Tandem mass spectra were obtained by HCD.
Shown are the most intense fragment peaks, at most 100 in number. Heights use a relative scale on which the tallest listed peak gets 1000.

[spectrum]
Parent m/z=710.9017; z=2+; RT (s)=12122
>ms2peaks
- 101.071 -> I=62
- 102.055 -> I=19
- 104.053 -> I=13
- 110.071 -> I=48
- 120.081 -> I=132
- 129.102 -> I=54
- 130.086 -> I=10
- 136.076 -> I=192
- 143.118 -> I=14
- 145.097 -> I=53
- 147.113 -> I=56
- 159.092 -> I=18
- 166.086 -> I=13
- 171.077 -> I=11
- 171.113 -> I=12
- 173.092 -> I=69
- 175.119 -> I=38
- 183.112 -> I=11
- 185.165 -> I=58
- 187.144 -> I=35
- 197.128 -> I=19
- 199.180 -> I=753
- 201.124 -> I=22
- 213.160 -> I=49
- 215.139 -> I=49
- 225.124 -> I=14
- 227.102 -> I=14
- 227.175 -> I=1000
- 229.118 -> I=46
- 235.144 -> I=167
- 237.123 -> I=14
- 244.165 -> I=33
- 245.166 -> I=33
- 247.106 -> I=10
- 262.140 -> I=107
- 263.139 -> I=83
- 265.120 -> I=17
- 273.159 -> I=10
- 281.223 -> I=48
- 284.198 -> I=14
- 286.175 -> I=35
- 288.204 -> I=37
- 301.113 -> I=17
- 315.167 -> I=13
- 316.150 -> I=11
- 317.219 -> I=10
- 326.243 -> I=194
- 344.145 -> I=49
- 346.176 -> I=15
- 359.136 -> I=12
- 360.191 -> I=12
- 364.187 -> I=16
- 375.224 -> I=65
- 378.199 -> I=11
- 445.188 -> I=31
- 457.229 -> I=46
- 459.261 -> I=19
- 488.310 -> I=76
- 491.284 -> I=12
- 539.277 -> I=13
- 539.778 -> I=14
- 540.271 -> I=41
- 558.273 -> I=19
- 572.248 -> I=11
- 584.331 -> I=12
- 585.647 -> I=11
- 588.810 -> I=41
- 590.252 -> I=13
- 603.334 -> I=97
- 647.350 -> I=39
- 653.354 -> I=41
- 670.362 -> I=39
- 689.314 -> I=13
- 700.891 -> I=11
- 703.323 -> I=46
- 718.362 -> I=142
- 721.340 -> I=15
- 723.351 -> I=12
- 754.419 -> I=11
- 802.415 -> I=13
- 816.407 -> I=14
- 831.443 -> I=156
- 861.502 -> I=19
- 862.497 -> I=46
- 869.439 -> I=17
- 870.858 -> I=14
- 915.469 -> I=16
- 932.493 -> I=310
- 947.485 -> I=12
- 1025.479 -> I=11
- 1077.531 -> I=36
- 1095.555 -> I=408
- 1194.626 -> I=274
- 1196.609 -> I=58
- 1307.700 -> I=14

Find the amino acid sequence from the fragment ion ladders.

The precursor is at m/z 710.9017, its charge is 2+, and its neutral mass is 1419.789 Da.

Series: y; read from: C-terminus; start: water plus a proton (19.018):
y1 147.113: +128.095 = K
y2 262.140: +115.027 = D
y3 375.224: +113.084 = L/I
y4 488.310: +113.086 = L/I
y5 603.334: +115.024 = D
y6 718.362: +115.028 = D
y7 831.443: +113.081 = L/I
y8 932.493: +101.050 = T
y9 1095.555: +163.062 = Y
y10 1194.626: +99.071 = V
y11 1307.700: +113.074 = L/I
Subtract the last y ion from the whole peptide (MH+): 113.10 = L/I

b-ion series, N-terminus onward, starting at 1.007 (a proton):
b2 227.175: +226.168 = possibly L/I + L/I
b3 326.243: +99.068 = V

For the matched peptide, LLVYTIDDLIDK, the calculated mass is 1419.786 Da. Telling L from I takes more than these masses.

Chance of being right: 0.99
Explained peaks:
y(1)-H2O: 129.10
y(1)-NH3: 130.09
immonium Y: 136.08
y(1): 147.11
int LV-CO: 185.17
int TI-CO: 187.14
int TI-H2O: 197.13
a(2): 199.18
int ID-CO: 201.12
int LV: 213.16
int TI: 215.14
b(2): 227.18
int ID: 229.12
int VY-CO: 235.14
int YT-CO: 237.12
int YT-H2O: 247.11
y(2): 262.14
int VY: 263.14
int YT: 265.12
b(3): 326.24
int IDD: 344.15
int VYT-H2O: 346.18
int VYT: 364.19
y(3): 375.22
int IDDL: 457.23
y(4): 488.31
y(9)-H2O^2: 539.28
y(9)-H2O^2 13C: 539.78
y(10)-H2O^2: 588.81
y(5): 603.33
y(6): 718.36
y(7): 831.44
y(8): 932.49
y(9): 1095.56
y(10): 1194.63
y(11): 1307.70